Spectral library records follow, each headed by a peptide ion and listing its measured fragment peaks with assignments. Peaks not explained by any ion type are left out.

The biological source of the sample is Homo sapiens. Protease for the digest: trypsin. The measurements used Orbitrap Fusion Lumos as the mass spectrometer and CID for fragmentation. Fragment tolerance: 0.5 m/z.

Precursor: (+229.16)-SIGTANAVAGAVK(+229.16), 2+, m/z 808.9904
- 289.3 (55) (a1)
- 317.2 (241) (b1)
- 376.3 (585) (y1)
- 402.3 (100) (a2)
- 412.4 (47) (b2-H2O)
- 430.3 (275) (b2)
- 475.4 (340) (y2)
- 487.5 (147) (b3)
- 546.5 (152) (y3)
- 560.4 (66) (a4)
- 570.4 (74) (b4-H2O)
- 588.4 (282) (b4)
- 603.5 (652) (y4)
- 631.5 (63) (a5)
- 641.6 (60) (b5-H2O)
- 659.4 (362) (b5)
- 674.5 (958) (y5)
- 675.4 (76) (y5+i)
- 755.4 (48) (b6-H2O)
- 773.5 (912) (y6 or b6)
- 800.3 (943) (precursor-H2O^2)
- 844.6 (1000) (y7)
- 915.6 (65) (a8)
- 926.7 (47) (b8-NH3)
- 943.6 (850) (b8)
- 944.6 (54) (b8+i)
- 958.7 (474) (y8)
- 1014.6 (503) (b9)
- 1015.5 (63) (b9+i)
- 1029.7 (333) (y9)
- 1071.7 (196) (b10)
- 1130.8 (181) (y10)
- 1142.7 (478) (b11)
- 1187.8 (618) (y11)
- 1241.8 (568) (b12)
- 1300.9 (253) (y12)
Est. probability: 99%

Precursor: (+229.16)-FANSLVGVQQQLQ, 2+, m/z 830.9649
- 498.4 (71) (y4-H2O)
- 516.4 (90) (y4)
- 562.4 (58) (b3)
- 626.4 (85) (y5-H2O)
- 644.4 (600) (y5)
- 645.5 (90) (y5+i)
- 743.6 (45) (y6)
- 762.5 (232) (b5)
- 800.5 (633) (y7)
- 822.1 (97) (precursor-H2O^2)
- 861.6 (847) (b6)
- 899.6 (173) (y8)
- 918.6 (60) (b7)
- 1017.7 (1000) (b8)
- 1099.8 (57) (y10)
- 1145.7 (295) (b9)
- 1273.8 (124) (b10)
- 1284.8 (53) (y12)
- 1401.9 (189) (b11)
- 1514.9 (79) (b12)
Est. probability: 99%

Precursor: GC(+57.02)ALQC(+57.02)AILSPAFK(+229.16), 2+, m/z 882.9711
- 376.3 (79) (y1)
- 523.4 (59) (y2)
- 530.3 (24) (b5)
- 594.5 (23) (y3)
- 682.5 (31) (y10^2)
- 690.4 (56) (b6)
- 691.5 (1000) (y4)
- 739.0 (24) (y11^2)
- 744.4 (33) (b7-NH3)
- 761.4 (87) (b7)
- 778.6 (885) (y5)
- 856.5 (65) (b8-H2O)
- 857.4 (87) (b8-NH3)
- 873.9 (88) (precursor-H2O^2)
- 891.7 (461) (y6)
- 959.6 (32) (a9)
- 969.6 (36) (b9-H2O)
- 970.6 (38) (b9-NH3)
- 987.6 (475) (b9)
- 988.6 (33) (b9+i)
- 1004.7 (187) (y7)
- 1056.6 (101) (b10-H2O)
- 1074.6 (540) (b10)
- 1075.7 (134) (y8)
- 1235.8 (141) (y9)
- 1242.7 (37) (b12)
- 1363.8 (56) (y10)
- 1389.8 (84) (b13)
- 1390.7 (27) (b13+i)
Est. probability: 99%